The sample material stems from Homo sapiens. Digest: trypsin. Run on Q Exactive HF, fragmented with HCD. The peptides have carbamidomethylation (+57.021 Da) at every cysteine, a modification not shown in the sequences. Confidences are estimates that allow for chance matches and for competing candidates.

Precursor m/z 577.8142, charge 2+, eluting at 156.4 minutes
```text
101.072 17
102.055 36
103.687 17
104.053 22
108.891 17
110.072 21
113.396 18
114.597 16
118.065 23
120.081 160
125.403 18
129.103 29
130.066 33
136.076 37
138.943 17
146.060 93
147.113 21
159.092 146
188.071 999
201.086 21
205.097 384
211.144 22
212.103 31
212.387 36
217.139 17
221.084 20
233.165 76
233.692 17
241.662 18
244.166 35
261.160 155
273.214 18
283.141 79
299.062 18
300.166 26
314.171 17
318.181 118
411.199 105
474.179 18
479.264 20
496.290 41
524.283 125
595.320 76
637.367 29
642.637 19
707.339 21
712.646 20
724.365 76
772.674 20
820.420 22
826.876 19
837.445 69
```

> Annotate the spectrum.
205.097 (y1), 318.181 (y2), 211.144 (b2), 524.283 (b5), 637.367 (b6), 837.445 (b8), 820.420 (b8-NH3), 496.290 (a5), 283.141 (int. PAN), 314.171 (int. LAE), 411.199 (int. PANQ), 595.320 (int. PANQLA), 101.072 (immonium Q), 102.055 (immonium E), 159.092 (immonium W)

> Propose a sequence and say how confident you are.
IPANQLAELW, probability 99%